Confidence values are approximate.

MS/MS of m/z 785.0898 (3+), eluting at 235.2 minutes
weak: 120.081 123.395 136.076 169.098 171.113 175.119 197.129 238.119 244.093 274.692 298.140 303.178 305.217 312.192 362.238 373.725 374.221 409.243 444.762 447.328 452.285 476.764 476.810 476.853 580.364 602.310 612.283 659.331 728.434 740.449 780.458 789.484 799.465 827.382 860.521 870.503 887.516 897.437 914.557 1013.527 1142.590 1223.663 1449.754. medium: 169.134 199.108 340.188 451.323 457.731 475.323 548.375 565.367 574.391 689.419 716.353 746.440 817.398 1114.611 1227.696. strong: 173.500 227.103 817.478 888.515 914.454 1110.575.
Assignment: [+304.2071]-GIVN[+0.9840]GAAPELP[+15.9949]VPTGGPMAGAR
Posterior probability: 70%
Close rivals: [+304.2071]-GIVN[+0.9840]GAAP[+15.9949]ELPVPTGGPMAGAR (30%)
Taxon: Mus musculus | Neutral mass: 2352.248 Da
Peaks accounted for, taking the likeliest candidate: {"int. AP": 169.098, "int. VP-CO": 169.134, "int. PT-CO": 171.113, "y1": 175.119, "int. VP": 197.129, "int. PT": 199.108, "int. PE": 227.103, "int. N[+0.9840]GA": 244.093, "int. APE": 298.140, "y3": 303.178, "tag ion": 305.217, "int. PEL": 340.188, "b1": 362.238, "y4": 374.221, "a2": 447.328, "y10^2+": 457.731, "b2": 475.323, "b3": 574.391, "y6": 602.310, "y7": 659.331, "b4": 689.419, "y8": 716.353, "b5-H2O": 728.434, "b5": 746.440, "a6": 789.484, "b6-H2O": 799.465, "y9": 817.398, "b6": 817.478, "a7": 860.521, "b7-H2O": 870.503, "b7": 888.515, "y10-NH3": 897.437, "y10": 914.454, "y11": 1013.527, "b9": 1114.611, "b10": 1227.696}

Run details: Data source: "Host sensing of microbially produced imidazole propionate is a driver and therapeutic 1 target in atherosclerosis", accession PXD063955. The sample material stems from Mus musculus. enzyme=trypsin. Spectra were acquired by HCD fragmentation; the instrument was Orbitrap Fusion.